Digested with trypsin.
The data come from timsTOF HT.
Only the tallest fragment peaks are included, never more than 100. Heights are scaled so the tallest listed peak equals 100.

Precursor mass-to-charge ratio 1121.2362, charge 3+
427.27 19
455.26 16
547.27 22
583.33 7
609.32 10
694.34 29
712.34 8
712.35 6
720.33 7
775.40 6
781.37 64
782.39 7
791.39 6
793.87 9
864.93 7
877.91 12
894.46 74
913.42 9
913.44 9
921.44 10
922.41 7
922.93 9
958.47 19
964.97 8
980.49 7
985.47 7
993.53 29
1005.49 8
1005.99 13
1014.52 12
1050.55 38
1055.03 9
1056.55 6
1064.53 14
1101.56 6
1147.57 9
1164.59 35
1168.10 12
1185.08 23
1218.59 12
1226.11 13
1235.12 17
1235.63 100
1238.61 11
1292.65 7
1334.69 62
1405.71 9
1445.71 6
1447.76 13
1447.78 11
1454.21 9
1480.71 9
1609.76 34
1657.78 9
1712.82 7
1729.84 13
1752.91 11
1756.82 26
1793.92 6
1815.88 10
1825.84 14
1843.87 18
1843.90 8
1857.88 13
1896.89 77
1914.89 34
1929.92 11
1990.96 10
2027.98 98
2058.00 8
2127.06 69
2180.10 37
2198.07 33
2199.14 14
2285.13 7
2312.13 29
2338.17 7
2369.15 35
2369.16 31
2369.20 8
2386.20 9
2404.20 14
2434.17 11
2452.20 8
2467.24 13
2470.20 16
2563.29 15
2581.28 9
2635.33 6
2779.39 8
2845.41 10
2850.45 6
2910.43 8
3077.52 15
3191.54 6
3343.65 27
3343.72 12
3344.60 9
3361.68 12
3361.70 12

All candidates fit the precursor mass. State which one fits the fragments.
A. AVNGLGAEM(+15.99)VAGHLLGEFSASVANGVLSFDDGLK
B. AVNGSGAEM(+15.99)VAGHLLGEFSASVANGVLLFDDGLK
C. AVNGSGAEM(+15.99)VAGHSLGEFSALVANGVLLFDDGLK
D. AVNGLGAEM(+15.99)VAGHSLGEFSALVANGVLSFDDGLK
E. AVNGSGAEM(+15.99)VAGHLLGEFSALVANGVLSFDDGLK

D, peptide AVNGLGAEM(+15.99)VAGHSLGEFSALVANGVLSFDDGLK. How many b and y ions does each candidate match? 26 for A, 13 for B, 5 for C, 33 for D and 26 for E.

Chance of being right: 99%
Explained peaks:
y12 1235.63
b21 2027.98
b20-H2O 1896.89
y8 894.46
b22 2127.06
y7 781.37
y13 1334.69
y10 1050.55
b23-H2O 2180.10
y11 1164.59
b20 1914.89
b17 1609.76
b23 2198.07
b25 2369.16
y6 694.34
b24 2312.13
y9 993.53
b18 1756.82
b25 2+ 1185.08
y5 547.27
b10 958.47
a5 427.27
b19 1843.87
b5 455.26
y31 3077.52
b27-H2O 2563.29
b19-H2O 1825.84
y32 3+ 1064.53
y24 2404.20
b26-NH3 2+ 1226.11
b21-NH3 2+ 1005.99
y12-NH3 1218.59
parent 3361.68
y17 1752.91
y14 1447.78
a19 1815.88
y12-H2O 2+ 609.32
y11-NH3 1147.57
b16 1480.71
b27 2581.28
y24-H2O 2386.20
b19-H2O 2+ 913.42
b22-H2O 2+ 1055.03
b15-H2O 1405.71
y29 2+ 1454.21
b21-H2O 2+ 1005.49
y27 2779.39
b7 583.33
y28 2850.45
y29-NH3 2+ 1445.71
y32 3191.54
b8 712.35